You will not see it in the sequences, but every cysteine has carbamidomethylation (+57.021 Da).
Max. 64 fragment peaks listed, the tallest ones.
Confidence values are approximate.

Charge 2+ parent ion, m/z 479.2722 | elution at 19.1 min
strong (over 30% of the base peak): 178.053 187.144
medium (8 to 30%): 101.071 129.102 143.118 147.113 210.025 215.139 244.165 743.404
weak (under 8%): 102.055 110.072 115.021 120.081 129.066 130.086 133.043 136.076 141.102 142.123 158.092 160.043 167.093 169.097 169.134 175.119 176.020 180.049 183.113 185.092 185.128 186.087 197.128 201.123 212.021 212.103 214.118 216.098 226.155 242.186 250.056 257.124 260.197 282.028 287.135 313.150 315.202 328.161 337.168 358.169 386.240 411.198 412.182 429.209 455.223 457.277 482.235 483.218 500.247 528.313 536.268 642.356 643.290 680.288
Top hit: TITNAAAAPK (0.99)
Formula: C41H72N12O14 | Monoisotopic mass: 956.5291 Da | Precursor error: +0.8 ppm | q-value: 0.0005 | Protein match: Uncharacterized protein (BOX15_Mlig006884g1, A0A267GQ02) | Organism: Macrostomum lignano | Order not shown by the fragments: T1-I2
Matched peaks:
m/z 129.102: y1-H2O
m/z 130.086: y1-NH3
m/z 141.102: int(AP-CO)
m/z 147.113: y1
m/z 158.092: int(NA-CO)
m/z 169.097: int(AP)
m/z 186.087: int(NA)
m/z 187.144: a2
m/z 197.128: b2-H2O
m/z 214.118: int(AAA)
m/z 215.139: b2
m/z 216.098: int(TN)
m/z 226.155: y2-H2O
m/z 244.165: y2
m/z 257.124: int(NAA)
m/z 287.135: int(TNA)
m/z 315.202: y3
m/z 328.161: int(NAAA)
m/z 386.240: y4
m/z 457.277: y5
m/z 528.313: y6
m/z 642.356: y7
m/z 743.404: y8

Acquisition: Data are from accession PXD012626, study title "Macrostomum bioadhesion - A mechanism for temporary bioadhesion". The sample analysed here came from Macrostomum lignano. Experimental condition: strain: DV1; material: adhesive footprints. The proteins underwent trypsin digestion. MS2 spectra: HCD, acquired on Q Exactive.